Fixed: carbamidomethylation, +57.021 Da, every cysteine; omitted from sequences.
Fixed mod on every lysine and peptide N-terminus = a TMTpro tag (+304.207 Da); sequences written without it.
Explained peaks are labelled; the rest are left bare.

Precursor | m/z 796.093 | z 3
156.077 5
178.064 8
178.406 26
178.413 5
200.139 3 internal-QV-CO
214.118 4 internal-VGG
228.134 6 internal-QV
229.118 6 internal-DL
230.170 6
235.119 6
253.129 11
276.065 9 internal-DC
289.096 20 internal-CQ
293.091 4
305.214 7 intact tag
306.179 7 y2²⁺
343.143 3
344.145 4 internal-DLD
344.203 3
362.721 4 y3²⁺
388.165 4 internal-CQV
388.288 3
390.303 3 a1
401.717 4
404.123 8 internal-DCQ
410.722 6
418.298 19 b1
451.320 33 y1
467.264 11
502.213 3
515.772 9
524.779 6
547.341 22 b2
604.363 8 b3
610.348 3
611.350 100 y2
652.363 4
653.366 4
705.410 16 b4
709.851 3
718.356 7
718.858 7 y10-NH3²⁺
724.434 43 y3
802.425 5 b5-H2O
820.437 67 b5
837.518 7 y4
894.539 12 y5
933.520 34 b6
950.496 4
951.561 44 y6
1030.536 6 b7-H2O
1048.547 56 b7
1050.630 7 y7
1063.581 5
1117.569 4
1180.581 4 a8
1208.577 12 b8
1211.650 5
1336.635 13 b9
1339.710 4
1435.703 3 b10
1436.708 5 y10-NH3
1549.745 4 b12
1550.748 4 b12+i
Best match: LEGTDLDCQVGGLICK, probability 99%
Chemical formula: C89[13C]14H174N22[15N]4O33S2
Intensity explained: 79%
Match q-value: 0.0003
Species: Homo sapiens

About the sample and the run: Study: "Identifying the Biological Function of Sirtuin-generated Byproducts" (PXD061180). Species sampled: Homo sapiens. Recorded for this sample: strain: HCT116; material: cell lysate; extract: soluble fraction after 48-58 °C heat gradient; multiplexed treatments: water control, O-acetyl-ADP-ribose, ADP-ribose, nicotinamide, NAD, AMP (1 mM each). Peptides were generated by digestion with trypsin. Acquisition details: instrument Orbitrap Fusion Lumos, fragmentation HCD.